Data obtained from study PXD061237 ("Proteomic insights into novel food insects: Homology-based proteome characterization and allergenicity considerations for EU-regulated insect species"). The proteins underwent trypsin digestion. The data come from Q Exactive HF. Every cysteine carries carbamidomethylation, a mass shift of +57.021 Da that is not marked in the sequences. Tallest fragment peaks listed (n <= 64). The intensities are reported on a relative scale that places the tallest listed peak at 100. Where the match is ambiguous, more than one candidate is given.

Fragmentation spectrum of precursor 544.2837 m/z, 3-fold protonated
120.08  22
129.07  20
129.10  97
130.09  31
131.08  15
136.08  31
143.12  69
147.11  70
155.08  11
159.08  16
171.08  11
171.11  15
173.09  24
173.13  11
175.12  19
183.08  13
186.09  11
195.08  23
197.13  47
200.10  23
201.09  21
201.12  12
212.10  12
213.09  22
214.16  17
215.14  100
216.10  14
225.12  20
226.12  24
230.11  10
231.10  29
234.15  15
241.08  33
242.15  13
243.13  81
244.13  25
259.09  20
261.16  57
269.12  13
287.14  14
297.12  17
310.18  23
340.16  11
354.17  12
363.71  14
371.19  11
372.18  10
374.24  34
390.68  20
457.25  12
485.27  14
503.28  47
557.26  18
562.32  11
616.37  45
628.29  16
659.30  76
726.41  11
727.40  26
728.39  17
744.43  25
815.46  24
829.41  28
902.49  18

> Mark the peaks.
147.11 y(1) +K, 261.16 y(2) +N, 131.08 y(2)(2+), 374.24 y(3) +L, 503.28 y(4) +E, 616.37 y(5) +I, 744.43 y(6) +Q, 815.46 y(7) +A, 902.49 y(8) +S, 243.13 b(2) +LE, 372.18 b(3) +E, 557.26 b(6) +AGG, 129.10 y(1)-H2O, 130.09 y(1)-NH3, 244.13 y(2)-NH3, 485.27 y(4)-H2O, 726.41 y(6)-H2O, 727.40 y(6)-NH3, 363.71 y(6)-H2O(2+), 225.12 b(2)-H2O, 354.17 b(3)-H2O, 215.14 a(2), 129.07 int. AG, 155.08 int. AT-H2O, 159.08 int. SA, 173.09 int. AT, 183.08 int. EA-H2O, 186.09 int. AGG, 200.10 int. AQ, 201.09 int. EA, 212.10 int. GAT-H2O, 214.16 int. QI-CO, 230.11 int. GAT, 231.10 int. EE-CO, 241.08 int. EE-H2O, 242.15 int. QI, 259.09 int. EE, 269.12 int. SAQ-H2O, 287.14 int. SAQ, 371.19 int. QIE

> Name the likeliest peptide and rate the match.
{"LEEAGGATSAQIELNK": "99%"}

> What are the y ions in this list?
y1, y2, y3, y4, y5, y6, y7 and y8.

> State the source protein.
Myosin heavy chain isoform L (Mhc, A0A1B1NJ80, Locusta migratoria), residues 1157 to 1172; number of other genes with the same peptide: 2.

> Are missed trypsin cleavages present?
None present.

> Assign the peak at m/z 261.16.
At m/z 261.16 the ion is y(2), which denotes the last 2 residues (NK), charge 1+.